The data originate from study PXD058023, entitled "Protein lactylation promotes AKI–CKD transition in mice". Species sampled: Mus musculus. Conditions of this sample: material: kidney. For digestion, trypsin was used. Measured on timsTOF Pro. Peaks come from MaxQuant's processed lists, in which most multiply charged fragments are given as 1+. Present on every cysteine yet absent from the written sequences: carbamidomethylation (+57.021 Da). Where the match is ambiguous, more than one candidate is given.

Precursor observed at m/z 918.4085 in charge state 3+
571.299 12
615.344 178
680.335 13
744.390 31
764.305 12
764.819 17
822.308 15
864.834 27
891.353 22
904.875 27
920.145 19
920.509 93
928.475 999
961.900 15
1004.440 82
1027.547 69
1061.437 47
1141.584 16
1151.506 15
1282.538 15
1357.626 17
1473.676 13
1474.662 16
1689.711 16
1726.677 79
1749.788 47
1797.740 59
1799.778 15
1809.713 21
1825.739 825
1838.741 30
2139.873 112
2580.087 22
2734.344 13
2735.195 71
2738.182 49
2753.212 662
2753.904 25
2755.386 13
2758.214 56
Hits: {"DSAQKDDMIFEDCGNVPSEPK[hydroxyisobutyryl]ER": "40%"}
Observed mass: 2752.204 Da
Matched peaks:
* 615.344 = y4
* 744.390 = y5 +E
* 928.475 = y7 +PS
* 1027.547 = y8 +V
* 1141.584 = y9 +N
* 571.299 = y9^2
* 1473.676 = y12 +DCG
* 1749.788 = y14 +FE
* 891.353 = b8
* 1004.440 = b9 +I
* 1151.506 = b10 +F
* 1726.677 = b15
* 1825.739 = b16 +V
* 961.900 = b17^2 +P
* 904.875 = b16-17^2
* 1061.437 = b19-17^2
* 1797.740 = a16
* 2753.212 = prec